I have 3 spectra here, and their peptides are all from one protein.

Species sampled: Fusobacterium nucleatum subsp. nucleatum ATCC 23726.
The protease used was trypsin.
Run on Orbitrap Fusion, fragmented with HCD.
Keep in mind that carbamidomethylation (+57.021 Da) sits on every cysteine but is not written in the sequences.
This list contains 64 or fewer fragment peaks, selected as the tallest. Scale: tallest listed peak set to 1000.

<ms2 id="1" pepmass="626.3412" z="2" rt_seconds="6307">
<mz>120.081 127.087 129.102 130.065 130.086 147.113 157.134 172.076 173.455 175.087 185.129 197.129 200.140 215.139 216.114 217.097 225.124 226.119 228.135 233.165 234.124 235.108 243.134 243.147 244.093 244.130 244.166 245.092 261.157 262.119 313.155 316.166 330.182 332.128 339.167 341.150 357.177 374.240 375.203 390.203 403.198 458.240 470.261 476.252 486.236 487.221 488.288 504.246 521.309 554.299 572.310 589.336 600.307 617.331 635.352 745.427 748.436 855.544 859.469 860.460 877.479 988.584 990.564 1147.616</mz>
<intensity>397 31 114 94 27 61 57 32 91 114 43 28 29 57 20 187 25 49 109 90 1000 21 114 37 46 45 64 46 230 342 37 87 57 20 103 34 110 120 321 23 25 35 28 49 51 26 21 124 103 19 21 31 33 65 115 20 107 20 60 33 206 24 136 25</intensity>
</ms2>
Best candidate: NFIEINFLNK
Conf.: 99%
Assignments:
  147.113 y1
  261.157 y2
  374.240 y3
  521.309 y4
  635.352 y5
  748.436 y6
  877.479 y7
  990.564 y8
  262.119 b2
  375.203 b3
  504.246 b4
  617.331 b5
  129.102 y1-H2O
  130.086 y1-NH3
  243.147 y2-H2O
  244.130 y2-NH3
  859.469 y7-H2O
  860.460 y7-NH3
  245.092 b2-NH3
  486.236 b4-H2O
  487.221 b4-NH3
  600.307 b5-NH3
  234.124 a2
  476.252 a4
  589.336 a5
  200.140 int. IN-CO
  215.139 int. IE-CO
  225.124 int. IE-H2O
  228.135 int. IN
  243.134 int. IE
  339.167 int. EIN-H2O
  357.177 int. EIN
  390.203 int. FIE
  470.261 int. IEIN
  488.288 int. INFL
  120.081 immonium F

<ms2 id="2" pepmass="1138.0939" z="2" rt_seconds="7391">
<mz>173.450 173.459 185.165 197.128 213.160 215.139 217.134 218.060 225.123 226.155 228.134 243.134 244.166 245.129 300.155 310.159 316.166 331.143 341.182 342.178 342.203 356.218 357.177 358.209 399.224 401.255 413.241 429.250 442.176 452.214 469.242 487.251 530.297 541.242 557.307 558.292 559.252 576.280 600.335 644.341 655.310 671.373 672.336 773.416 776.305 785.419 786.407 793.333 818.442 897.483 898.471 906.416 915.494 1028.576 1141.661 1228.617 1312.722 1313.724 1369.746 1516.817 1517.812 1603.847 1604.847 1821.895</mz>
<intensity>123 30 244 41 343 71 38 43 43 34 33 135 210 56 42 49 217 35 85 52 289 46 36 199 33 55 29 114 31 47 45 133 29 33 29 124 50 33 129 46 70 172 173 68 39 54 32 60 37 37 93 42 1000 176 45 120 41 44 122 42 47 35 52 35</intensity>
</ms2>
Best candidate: VLEIGCSFGGNIIPFALENPK
Conf.: 99%
Assignments:
  244.166 y2
  358.209 y3
  487.251 y4
  600.335 y5
  671.373 y6
  818.442 y7
  915.494 y8
  1028.576 y9
  1141.661 y10
  1312.722 y12
  1369.746 y13
  1516.817 y14
  1603.847 y15
  213.160 b2
  342.203 b3
  672.336 b6
  226.155 y2-H2O
  341.182 y3-NH3
  469.242 y4-H2O
  897.483 y8-H2O
  898.471 y8-NH3
  185.165 a2
  644.341 a6
  215.139 int. LE-CO
  217.134 int. PF-CO
  218.060 int. GC
  225.123 int. LE-H2O
  228.134 int. NI
  243.134 int. LE
  245.129 int. PF
  300.155 int. EIG
  316.166 int. PFA
  331.143 int. IGC
  342.178 int. GGNI
  356.218 int. LEI
  357.177 int. LEN
  413.241 int. LEIG
  429.250 int. IPFA
  558.292 int. PFALE
  1313.724 y12 M+1
  1517.812 y14 M+1
  1604.847 y15 M+1

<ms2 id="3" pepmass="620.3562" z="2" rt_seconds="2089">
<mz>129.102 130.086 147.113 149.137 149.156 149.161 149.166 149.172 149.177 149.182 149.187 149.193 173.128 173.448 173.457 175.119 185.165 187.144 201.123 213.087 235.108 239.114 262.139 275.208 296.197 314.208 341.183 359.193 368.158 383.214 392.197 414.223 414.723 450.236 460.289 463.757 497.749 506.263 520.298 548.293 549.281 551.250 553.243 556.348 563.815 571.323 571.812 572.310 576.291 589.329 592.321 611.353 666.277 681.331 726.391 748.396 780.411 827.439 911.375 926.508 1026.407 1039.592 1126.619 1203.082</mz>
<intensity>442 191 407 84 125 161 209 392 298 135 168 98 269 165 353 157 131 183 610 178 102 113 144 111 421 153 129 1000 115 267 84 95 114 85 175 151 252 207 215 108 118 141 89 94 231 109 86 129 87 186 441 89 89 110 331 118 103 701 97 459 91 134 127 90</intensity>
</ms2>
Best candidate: ISIVTHEANKK
Conf.: 99%
Assignments:
  147.113 y1
  275.208 y2
  460.289 y4
  589.329 y5
  726.391 y6
  827.439 y7
  414.223 y7²⁺
  926.508 y8
  463.757 y8²⁺
  1039.592 y9
  520.298 y9²⁺
  1126.619 y10
  563.815 y10²⁺
  201.123 b2
  314.208 b3
  129.102 y1-H2O
  130.086 y1-NH3
  571.323 y5-H2O
  572.310 y5-NH3
  296.197 b3-H2O
  173.128 a2
  611.353 p-H2O²⁺
  239.114 int. TH
  368.158 int. THE

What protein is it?
Methyltransferase domain protein (HMPREF0397_0624, D5RBN9).

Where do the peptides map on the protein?
VLEIGCSFGGNIIPFALENPK (54-74), ISIVTHEANKK (302-312), NFIEINFLNK (508-517).

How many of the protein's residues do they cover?
8%, that is 42 of 517 residues.